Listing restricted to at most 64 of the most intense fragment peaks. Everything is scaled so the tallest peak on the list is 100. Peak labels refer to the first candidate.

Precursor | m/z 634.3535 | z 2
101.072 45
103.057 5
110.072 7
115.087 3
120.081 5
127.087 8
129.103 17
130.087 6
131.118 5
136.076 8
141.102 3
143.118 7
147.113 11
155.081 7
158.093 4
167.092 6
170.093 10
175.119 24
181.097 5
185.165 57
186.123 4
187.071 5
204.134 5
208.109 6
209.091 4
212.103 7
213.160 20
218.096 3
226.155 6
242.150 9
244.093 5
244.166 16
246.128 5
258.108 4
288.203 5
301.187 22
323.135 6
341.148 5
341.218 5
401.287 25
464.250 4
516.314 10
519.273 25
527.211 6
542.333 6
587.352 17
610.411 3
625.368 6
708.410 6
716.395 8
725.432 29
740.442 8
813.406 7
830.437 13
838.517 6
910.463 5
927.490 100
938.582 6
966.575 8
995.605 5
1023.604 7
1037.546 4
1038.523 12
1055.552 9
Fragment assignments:
  101.072 imm(Q)
  158.093 y1-NH3
  175.119 y1
  185.165 a2
  187.071 internal AD
  212.103 internal PN
  213.160 b2
  242.150 internal IQ
  244.093 internal NE
  288.203 y2
  323.135 internal PNE-H2O
  341.148 internal PNE
  341.218 b3
  401.287 y3
  464.250 y8++
  516.314 y4
  519.273 y9-H2O++
  527.211 internal PNEAD
  587.352 y5
  716.395 y6
  813.406 y7-NH3
  830.437 y7
  910.463 y8-NH3
  927.490 y8
  1037.546 y9-H2O
  1038.523 y9-NH3
  1055.552 y9
Peptide call: VIQPNEADLIR, probability 99%
Molecular formula: C55H94N16O18
Monoisotopic mass: 1266.6932 Da
Precursor error: -0.6 ppm
Bonds covered: 9 of 10
Source protein: Cytochrome P450 (A1507_07525, A0A177NND6)
Protein positions: 374-384
Measured neutral mass: 1266.692 Da
Another precursor seems to contribute: RVGILADLQGPK (2+, m/z 633.88): y1 147.113, y2 244.166, y3 301.187, y5 542.333, b7 725.432, b8 838.517, b9 966.575

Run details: The sample was obtained from Methylomonas sp. The study asks why a single-point mutation (L219M) in alanyl-tRNA synthetase raises lactate tolerance in the methanotroph Methylomonas sp. DH-1. Whole-cell proteomes of strains carrying wild-type AlaRS or AlaRS L219M were compared under normal growth and lactate stress. Experimental condition: strain: DH-1; material: cells; medium: nitrate mineral salts medium with 20% methane. Peptides were generated by digestion with trypsin. Tandem mass spectra were obtained on Q Exactive Plus by means of HCD fragmentation.